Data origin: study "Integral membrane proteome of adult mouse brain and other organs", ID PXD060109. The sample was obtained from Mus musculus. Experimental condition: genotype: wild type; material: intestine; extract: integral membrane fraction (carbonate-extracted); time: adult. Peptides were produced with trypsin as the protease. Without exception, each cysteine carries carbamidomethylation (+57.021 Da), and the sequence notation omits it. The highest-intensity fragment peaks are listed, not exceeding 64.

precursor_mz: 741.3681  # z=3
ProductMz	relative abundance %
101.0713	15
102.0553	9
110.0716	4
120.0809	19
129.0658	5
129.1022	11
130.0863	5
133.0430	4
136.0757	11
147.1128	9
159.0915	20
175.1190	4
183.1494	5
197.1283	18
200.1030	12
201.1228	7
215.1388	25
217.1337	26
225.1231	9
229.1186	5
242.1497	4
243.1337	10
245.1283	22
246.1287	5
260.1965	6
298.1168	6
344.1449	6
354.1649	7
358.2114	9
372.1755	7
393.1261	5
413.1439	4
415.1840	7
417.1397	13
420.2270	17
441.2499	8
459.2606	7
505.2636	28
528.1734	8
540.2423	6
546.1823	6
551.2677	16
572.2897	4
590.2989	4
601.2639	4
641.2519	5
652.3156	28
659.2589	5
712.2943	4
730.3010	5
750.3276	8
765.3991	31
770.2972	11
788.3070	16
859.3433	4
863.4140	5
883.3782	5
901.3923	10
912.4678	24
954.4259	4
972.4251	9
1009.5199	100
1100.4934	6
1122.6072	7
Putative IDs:
1. EIEWDDLAQLPFLTMCIK 99%
Modifications: only the fixed ones
Chemical formula: C101H156N22O30S2
Theoretical neutral mass: 2221.0799 Da
Precursor mass error: +1.1 ppm
Intensity explained: 85%
Cleavages seen: 14 of 17
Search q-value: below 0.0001
Observed mass: 2221.082 Da
Order not fixed by the main ion series: E1-I2, W4-D6
Annotated peaks:
147.1128,y1
260.1965,y2
420.2270,y3
551.2677,y4
652.3156,y5
765.3991,y6
912.4678,y7
1009.5199,y8
505.2636,y8^2+
1122.6072,y9
243.1337,b2
372.1755,b3
788.3070,b6
901.3923,b7
972.4251,b8
1100.4934,b9
129.1022,y1-H2O
130.0863,y1-NH3
225.1231,b2-H2O
354.1649,b3-H2O
540.2423,b4-H2O
770.2972,b6-H2O
883.3782,b7-H2O
954.4259,b8-H2O
102.0553,a1
215.1388,a2
200.1030,int. AQ
201.1228,int. DL-CO
217.1337,int. PF-CO
229.1186,int. DL
242.1497,int. QL
245.1283,int. PF
344.1449,int. DDL
358.2114,int. LPF
393.1261,int. TMC
415.1840,int. DDLA
417.1397,int. WDD
459.2606,int. PFLT
546.1823,int. EWDD
590.2989,int. PFLTM
750.3276,int. PFLTMC
101.0713,imm Q
120.0809,imm F
133.0430,imm C(cam)
159.0915,imm W
246.1287,int. PF 13C